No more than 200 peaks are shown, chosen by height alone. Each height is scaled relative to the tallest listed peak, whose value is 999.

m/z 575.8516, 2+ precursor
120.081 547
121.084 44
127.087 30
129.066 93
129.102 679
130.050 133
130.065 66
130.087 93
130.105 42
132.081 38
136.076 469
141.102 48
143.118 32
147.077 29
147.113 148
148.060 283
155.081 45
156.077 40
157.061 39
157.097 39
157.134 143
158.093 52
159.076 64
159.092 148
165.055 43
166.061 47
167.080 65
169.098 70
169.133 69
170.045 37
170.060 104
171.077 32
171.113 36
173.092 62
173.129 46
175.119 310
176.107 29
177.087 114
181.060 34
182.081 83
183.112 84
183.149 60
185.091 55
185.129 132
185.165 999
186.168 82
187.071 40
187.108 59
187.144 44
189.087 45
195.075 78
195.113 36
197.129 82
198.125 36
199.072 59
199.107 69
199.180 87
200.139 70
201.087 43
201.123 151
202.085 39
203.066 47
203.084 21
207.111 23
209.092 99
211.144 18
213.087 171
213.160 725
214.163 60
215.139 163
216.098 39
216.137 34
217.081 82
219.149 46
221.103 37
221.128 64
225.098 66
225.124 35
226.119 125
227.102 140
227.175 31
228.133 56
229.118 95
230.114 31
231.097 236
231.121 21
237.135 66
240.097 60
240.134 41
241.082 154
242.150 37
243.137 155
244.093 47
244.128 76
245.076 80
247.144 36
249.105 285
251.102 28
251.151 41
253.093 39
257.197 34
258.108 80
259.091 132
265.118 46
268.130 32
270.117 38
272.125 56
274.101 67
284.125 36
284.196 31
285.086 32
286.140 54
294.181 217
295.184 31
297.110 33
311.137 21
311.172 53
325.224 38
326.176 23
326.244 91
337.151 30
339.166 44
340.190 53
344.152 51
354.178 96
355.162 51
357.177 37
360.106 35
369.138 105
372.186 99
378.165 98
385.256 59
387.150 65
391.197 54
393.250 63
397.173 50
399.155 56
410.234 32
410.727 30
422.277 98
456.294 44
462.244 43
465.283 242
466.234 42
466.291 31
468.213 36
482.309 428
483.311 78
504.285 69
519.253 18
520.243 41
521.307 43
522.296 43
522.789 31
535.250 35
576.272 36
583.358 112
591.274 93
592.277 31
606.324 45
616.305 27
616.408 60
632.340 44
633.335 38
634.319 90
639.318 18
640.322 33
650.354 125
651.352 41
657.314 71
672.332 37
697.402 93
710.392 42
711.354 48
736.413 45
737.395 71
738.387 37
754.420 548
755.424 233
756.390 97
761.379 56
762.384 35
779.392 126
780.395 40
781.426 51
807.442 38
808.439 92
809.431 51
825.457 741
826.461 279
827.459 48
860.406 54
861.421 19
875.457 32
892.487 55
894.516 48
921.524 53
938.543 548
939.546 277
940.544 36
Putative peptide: VIIAGNTPPLR - very high
PTMs: none; Elemental formula: C52H91N15O14; Monoisotopic mass: 1149.6870 Da; Precursor error: +1.4 ppm; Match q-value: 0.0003; From protein: L30e-like protein (AA0117_g8318, A0A177DCE6); Neutral mass: 1149.689 Da
Annotated peaks:
175.119  y(1)
385.256  y(3)
482.309  y(4)
583.358  y(5)
697.402  y(6)
754.420  y(7)
825.457  y(8)
938.543  y(9)
213.160  b(2)
326.244  b(3)
158.093  y(1)-NH3
465.283  y(4)-NH3
736.413  y(7)-H2O
737.395  y(7)-NH3
807.442  y(8)-H2O
808.439  y(8)-NH3
921.524  y(9)-NH3
185.165  a(2)
242.150  int(IAG)
186.168  a(2) 13C
214.163  b(2) 13C
483.311  y(4) 13C
755.424  y(7) 13C
826.461  y(8) 13C
827.459  y(8) 13C2
939.546  y(9) 13C
940.544  y(9) 13C2

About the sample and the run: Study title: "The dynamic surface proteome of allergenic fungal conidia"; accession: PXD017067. The sample: organism: Alternaria alternata; material: resting conidia. Proteins were subjected to digestion with trypsin. Acquisition instrument: Q Exactive.